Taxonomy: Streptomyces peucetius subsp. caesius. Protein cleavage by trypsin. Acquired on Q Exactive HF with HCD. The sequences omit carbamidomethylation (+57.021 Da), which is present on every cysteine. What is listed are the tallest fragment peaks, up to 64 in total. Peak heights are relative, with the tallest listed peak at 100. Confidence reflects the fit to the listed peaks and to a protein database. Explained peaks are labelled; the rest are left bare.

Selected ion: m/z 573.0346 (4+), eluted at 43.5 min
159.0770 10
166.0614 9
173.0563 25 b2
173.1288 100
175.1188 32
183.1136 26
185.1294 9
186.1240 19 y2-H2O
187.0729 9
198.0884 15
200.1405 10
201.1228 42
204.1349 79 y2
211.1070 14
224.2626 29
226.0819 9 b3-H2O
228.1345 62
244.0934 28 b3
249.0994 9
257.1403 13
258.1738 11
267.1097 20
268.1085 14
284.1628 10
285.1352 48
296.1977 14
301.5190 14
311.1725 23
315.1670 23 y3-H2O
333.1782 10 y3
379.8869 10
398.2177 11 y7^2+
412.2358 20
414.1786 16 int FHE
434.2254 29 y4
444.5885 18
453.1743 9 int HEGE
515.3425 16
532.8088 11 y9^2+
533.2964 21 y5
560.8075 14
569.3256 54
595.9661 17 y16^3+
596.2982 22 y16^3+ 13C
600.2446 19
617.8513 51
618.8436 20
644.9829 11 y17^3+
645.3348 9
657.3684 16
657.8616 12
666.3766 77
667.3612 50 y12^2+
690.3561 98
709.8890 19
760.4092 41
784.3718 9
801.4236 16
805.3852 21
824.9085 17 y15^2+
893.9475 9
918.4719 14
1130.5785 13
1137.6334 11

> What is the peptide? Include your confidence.
GDALFHEGEPGDRLYVVTEGK 0.99

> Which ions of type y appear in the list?
y2, y3, y4, y5, y7, y9, y12, y15, y16 and y17.

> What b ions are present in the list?
b2 and b3.